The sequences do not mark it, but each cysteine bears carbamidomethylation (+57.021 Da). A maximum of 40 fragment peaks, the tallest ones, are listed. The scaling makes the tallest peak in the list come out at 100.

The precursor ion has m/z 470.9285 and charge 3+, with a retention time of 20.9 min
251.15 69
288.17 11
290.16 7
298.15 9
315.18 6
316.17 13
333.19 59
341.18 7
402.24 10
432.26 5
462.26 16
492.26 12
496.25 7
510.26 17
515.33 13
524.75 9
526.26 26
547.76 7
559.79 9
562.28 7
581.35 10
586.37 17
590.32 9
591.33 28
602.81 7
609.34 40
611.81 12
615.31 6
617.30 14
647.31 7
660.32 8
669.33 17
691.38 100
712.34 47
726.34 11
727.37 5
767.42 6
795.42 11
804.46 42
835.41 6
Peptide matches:
1. VPQSDAQVALLNR: 0.90
PTMs: none | Elemental formula: C60H103N19O20 | Share of listed intensity explained: 7% | Backbone bonds with an ion: 4 of 12 | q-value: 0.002 | Protein's organism: Myxococcus xanthus | Neutral mass: 1409.764 Da
Assignments: 402.24 (y3) | 515.33 (y4) | 586.37 (y5) | 726.34 (b7)

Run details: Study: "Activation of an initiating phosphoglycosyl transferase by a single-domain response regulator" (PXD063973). Derived from Myxococcus xanthus DK 1622. Experimental condition: strain: DK1622 background; material: cells. The proteins were cleaved with trypsin. For these measurements the instrument was Orbitrap Exploris 480 and fragmentation was done by HCD.